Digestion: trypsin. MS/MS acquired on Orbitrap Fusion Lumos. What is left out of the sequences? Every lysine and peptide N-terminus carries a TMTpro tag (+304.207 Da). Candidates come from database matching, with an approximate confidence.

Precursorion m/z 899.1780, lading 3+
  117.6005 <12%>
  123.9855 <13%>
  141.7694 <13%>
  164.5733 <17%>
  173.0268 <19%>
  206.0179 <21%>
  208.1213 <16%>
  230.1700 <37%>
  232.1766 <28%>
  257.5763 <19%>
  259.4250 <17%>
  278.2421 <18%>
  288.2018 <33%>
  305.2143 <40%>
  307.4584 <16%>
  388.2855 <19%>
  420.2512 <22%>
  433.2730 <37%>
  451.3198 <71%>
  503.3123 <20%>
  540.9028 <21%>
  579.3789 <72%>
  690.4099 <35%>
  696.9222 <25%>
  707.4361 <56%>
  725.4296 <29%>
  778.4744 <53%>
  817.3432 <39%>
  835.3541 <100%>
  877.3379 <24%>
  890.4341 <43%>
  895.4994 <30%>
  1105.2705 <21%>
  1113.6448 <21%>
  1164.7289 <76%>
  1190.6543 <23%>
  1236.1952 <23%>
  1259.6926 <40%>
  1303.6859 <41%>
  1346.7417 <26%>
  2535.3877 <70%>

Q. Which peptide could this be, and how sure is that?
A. QGKLEVEGGPGEQAQQK (confident, 99%)

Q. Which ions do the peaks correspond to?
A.
| m/z | ion |
|---|---|
| 451.3198 | y1 |
| 579.3789 | y2 |
| 707.4361 | y3 |
| 778.4744 | y4 |
| 1303.6859 | y10 |
| 433.2730 | b1 |
| 1164.7289 | b5 |
| 696.9222 | b7++ |
| 725.4296 | b8++ |
| 895.4994 | b12++ |
| 690.4099 | y3-NH3 |
| 305.2143 | cleaved tag |

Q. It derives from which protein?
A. Transcription elongation factor A protein-like 5 (Tceal5, Q8CCT4), residues 44 to 60.

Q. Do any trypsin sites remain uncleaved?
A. Cleavage did not occur after K3; the total is 1.